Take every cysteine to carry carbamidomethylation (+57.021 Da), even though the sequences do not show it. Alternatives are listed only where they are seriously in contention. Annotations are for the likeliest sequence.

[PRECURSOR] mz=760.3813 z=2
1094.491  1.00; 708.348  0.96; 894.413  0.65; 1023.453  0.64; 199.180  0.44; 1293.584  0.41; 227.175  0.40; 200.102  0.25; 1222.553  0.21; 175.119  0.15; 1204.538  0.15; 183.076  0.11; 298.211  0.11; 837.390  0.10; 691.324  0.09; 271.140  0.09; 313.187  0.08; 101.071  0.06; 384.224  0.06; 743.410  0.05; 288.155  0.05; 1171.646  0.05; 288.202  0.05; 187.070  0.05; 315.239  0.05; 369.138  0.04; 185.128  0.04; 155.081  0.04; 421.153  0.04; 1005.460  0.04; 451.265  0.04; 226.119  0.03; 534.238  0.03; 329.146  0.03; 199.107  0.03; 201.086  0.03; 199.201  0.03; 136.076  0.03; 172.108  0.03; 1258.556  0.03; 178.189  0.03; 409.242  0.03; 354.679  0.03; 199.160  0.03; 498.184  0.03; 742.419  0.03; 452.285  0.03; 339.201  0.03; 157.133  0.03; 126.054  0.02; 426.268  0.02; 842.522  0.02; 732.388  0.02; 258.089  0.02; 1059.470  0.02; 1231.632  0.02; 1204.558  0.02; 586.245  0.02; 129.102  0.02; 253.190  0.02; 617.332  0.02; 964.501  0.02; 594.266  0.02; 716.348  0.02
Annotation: y1 +R 175.12; y2 +I 288.20; y3 +Y 451.27; y5 +PC 708.35; y6 +E 837.39; y7 +G 894.41; y8 +E 1023.45; y9 +A 1094.49; y10 +Q 1222.55; y11 +A 1293.58; b2 +LL 227.18; b3 +A 298.21; b4 +Q 426.27; y4-NH3 594.27; y5-NH3 691.32; y10-H2O 1204.54; b4-NH3 409.24; a2 199.18; internal-LA-CO 157.13; internal-AQ-CO 172.11; internal-AE-H2O 183.08; internal-LA 185.13; internal-EG 187.07; internal-AQ 200.10; internal-AE 201.09; internal-PC 258.09; internal-AQA 271.14; internal-LAQ 313.19; internal-QAE 329.15; internal-LAQA 384.22; internal-PCY 421.15; internal-PCYI 534.24; imm. Q 101.07; imm. Y 136.08
Top candidate: LLAQAEGEPCYIR, very high, 99%
Mods: only the fixed ones; Elemental formula: C66H106N18O21S; Calculated mass: 1518.7501 Da; Precursor error: -1.3 ppm; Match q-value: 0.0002; Measured neutral mass: 1518.748 Da; Order not fixed by the main ion series: P9-C10

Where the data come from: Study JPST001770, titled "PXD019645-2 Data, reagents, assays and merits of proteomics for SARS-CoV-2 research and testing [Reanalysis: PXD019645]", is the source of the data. Enzyme: trypsin. For these measurements the instrument was Orbitrap Fusion Lumos.